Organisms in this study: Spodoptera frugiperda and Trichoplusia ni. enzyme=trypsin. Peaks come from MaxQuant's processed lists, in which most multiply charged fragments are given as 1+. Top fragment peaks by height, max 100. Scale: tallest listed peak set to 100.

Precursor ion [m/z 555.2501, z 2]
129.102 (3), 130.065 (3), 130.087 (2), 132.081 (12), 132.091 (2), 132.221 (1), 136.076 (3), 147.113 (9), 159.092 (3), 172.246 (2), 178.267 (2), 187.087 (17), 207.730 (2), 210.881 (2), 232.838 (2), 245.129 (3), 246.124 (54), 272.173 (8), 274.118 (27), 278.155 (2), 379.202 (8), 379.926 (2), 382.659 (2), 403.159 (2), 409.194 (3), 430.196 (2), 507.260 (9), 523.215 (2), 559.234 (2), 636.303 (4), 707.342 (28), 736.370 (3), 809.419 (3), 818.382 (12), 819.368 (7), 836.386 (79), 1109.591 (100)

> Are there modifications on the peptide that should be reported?
No reportable modification.

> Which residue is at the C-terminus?
K = lysine.

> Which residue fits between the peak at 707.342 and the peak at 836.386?
Taking the difference yields 129.044, in agreement with glutamate (E), residue mass 129.043.

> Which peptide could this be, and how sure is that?
SWEAEQTMK
Match probability: 0.99

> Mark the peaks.
129.102: y1-H2O
130.087: y1-NH3
147.113: y1
159.092: imm(W)
245.129: y4-H2O++
246.124: a2
274.118: b2
278.155: y2
379.202: y3
403.159: b3
430.196: int(AEQT)
507.260: y4
636.303: y5
707.342: y6
818.382: y7-H2O
819.368: y7-NH3
836.386: y7

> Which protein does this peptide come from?
General transcription and DNA repair factor IIH helicase/translocase subunit XPB (SFRICE_006290, A0A2H1W7N6, Spodoptera frugiperda), residues 164 to 172; number of other genes with the same peptide: 2.